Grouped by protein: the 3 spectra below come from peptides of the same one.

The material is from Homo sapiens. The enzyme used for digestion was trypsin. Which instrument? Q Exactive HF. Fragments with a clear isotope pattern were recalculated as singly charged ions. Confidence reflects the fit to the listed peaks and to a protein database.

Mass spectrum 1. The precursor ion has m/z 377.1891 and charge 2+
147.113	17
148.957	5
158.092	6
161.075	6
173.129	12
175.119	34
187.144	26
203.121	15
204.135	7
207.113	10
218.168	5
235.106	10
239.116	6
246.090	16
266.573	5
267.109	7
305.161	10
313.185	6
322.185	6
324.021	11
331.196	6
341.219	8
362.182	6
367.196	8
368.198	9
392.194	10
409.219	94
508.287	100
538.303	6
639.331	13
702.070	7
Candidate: GGMVSFR (confidence 99%)
What each peak is:
- 508.287: y(4)
- 409.219: y(3)
- 175.119: y(1)
- 246.090: b(3)
- 639.331: y(5)
- 235.106: int. SF
- 305.161: y(2)-17
- 207.113: int. SF-28
- 392.194: y(3)-17
- 158.092: y(1)-17
- 322.185: y(2)

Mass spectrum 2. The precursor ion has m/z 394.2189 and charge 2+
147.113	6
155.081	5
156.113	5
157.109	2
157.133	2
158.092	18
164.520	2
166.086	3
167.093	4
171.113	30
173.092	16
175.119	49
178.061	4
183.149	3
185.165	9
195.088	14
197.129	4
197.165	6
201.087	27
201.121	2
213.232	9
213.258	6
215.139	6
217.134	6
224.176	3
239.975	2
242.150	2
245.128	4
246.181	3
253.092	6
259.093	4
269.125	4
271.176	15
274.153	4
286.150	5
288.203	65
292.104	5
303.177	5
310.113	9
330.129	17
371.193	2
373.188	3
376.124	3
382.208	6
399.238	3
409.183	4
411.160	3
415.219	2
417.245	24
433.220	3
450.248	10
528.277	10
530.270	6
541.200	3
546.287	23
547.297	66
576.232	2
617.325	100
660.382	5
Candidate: GLAEEIR (confidence 98%)
What each peak is:
- 617.325: y(5)
- 288.203: y(2)
- 175.119: y(1)
- 171.113: b(2)
- 201.087: int. AE
- 417.245: y(3)
- 546.287: y(4)
- 158.092: y(1)-17
- 330.129: int. AEE
- 173.092: int. AE-28
- 271.176: y(2)-17
- 528.277: y(4)-18
- 259.093: int. EE
- 399.238: y(3)-18
- 242.150: b(3)
- 371.193: b(4)
- 157.109: y(1)-18

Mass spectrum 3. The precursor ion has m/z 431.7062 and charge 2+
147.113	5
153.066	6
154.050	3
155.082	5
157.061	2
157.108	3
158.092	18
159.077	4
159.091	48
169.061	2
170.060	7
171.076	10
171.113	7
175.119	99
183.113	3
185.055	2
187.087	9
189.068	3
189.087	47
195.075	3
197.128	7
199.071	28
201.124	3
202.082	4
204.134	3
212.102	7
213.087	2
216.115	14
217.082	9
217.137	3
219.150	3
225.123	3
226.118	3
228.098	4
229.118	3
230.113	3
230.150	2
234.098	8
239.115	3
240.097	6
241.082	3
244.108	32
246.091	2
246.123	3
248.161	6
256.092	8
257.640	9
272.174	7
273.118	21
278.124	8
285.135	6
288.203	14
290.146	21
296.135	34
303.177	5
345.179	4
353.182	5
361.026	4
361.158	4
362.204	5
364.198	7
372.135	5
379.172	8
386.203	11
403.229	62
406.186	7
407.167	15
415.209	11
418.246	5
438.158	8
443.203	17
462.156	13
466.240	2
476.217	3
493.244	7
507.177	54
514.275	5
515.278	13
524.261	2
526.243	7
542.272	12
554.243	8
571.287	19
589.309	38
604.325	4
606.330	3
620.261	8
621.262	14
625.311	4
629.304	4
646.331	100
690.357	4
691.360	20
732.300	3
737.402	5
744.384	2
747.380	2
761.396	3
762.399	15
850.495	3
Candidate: DTGWLDR (confidence 99%)
What each peak is:
- 646.331: y(5)
- 175.119: y(1)
- 403.229: y(3)
- 159.091: immonium W
- 189.087: a(2)
- 589.309: y(4)
- 244.108: int. GW
- 199.071: b(2)-18
- 290.146: y(2)
- 273.118: y(2)-17
- 158.092: y(1)-17
- 216.115: int. GW-28
- 386.203: y(3)-17
- 217.082: b(2)
- 256.092: b(3)-18
- 159.077: int. TG
- 629.304: y(5)-17
- 201.124: int. LD-28
- 229.118: int. LD
- 157.108: y(1)-18
- 747.380: y(6)

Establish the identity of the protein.
Acetyl-CoA carboxylase 1 (ACACA, Q13085).